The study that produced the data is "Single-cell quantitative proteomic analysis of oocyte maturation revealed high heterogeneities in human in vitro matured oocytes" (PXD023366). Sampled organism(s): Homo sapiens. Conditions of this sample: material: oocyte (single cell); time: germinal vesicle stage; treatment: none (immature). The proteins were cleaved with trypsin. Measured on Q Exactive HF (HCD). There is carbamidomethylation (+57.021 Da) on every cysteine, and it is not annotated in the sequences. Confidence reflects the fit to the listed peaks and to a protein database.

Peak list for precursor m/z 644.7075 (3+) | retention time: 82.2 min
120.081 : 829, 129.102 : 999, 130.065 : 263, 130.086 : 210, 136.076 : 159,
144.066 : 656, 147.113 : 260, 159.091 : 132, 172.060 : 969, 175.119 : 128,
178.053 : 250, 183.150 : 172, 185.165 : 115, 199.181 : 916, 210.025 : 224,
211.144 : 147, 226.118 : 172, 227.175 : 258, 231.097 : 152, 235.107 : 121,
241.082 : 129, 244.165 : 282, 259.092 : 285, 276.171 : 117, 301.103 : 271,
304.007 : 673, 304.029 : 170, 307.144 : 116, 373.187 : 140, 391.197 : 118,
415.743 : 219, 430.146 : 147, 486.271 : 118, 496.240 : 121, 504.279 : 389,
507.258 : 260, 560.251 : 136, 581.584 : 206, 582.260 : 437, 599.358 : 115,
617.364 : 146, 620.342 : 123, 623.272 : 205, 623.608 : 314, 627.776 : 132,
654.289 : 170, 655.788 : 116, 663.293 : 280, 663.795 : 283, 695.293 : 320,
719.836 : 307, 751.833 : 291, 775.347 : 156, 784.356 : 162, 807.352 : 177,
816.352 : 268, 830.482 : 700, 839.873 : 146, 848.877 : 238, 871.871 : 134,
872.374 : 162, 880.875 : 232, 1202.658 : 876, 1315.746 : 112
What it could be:
* ILDFKLPQFPLIQMTK - 0.90
Modified residues: none; Formula: C93H150N20O22S; Calculated mass: 1931.0954 Da; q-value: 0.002; From protein: NACHT, LRR and PYD domains-containing protein 11 (NLRP11, P59045); Organism: Homo sapiens; Neutral mass: 1931.101 Da; Stretches of unproven order: D3-K5, P7-F9, P10-L11, Q13-T15
What each peak is:
| m/z | ion |
|---|---|
| 120.081 | immonium F |
| 129.102 | y1-H2O |
| 130.086 | y1-NH3 |
| 147.113 | y1 |
| 199.181 | a2 |
| 227.175 | b2 |
| 373.187 | internal-PQF |
| 391.197 | internal-DFK |
| 415.743 | y7^2 |
| 486.271 | internal-LPQF |
| 504.279 | internal-LDFK |
| 507.258 | y4 |
| 599.358 | b5-H2O |
| 617.364 | b5 |
| 620.342 | y5 |
| 830.482 | y7 |
| 1202.658 | y10 |
| 1315.746 | y11 |